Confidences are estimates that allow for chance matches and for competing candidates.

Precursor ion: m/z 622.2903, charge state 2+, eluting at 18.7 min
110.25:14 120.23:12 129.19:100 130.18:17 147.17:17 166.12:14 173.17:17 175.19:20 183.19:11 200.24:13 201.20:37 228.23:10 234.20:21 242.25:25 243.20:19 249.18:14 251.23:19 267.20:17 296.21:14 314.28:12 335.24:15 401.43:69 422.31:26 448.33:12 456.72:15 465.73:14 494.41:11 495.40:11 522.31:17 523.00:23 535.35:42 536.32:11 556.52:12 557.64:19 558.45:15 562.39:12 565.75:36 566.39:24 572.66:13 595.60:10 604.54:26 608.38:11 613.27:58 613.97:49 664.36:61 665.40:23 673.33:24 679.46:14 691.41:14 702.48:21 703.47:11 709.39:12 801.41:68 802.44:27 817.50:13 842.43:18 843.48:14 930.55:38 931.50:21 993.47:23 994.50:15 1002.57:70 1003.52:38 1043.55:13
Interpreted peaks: 175.19: y1; 335.24: y2; 422.31: y3; 535.35: y4; 664.36: y5; 801.41: y6; 401.43: y6(2+); 930.55: y7; 465.73: y7(2+); 1043.55: y8; 522.31: y8(2+); 201.20: b2; 314.28: b3; 709.39: b6; 183.19: b2-H2O; 296.21: b3-H2O; 562.39: b5-H2O; 691.41: b6-H2O; 173.17: a2; 613.27: precursor-H2O(2+); 110.25: imm H; 536.32: y4 iso1; 665.40: y5 iso1; 802.44: y6 iso1; 931.50: y7 iso1
Assignment: EALEHEISC[Carbamidomethyl]R
Certainty: 0.99
Modifications: carbamidomethylation on C9 | Molecular formula: C50H82N16O19S | Calculated mass: 1242.5663 Da | Error: -0.2 ppm | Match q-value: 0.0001 | Precursor neutral mass: 1242.566 Da | Order not fixed by the main ion series: E1-A2

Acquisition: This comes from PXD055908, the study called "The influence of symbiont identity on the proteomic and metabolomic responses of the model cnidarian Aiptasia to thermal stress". The sample was prepared from Exaiptasia diaphana. Proteins were digested with trypsin. Acquisition: HCD on Orbitrap Fusion Lumos. MS2 resolution: low (0.5 m/z tolerance).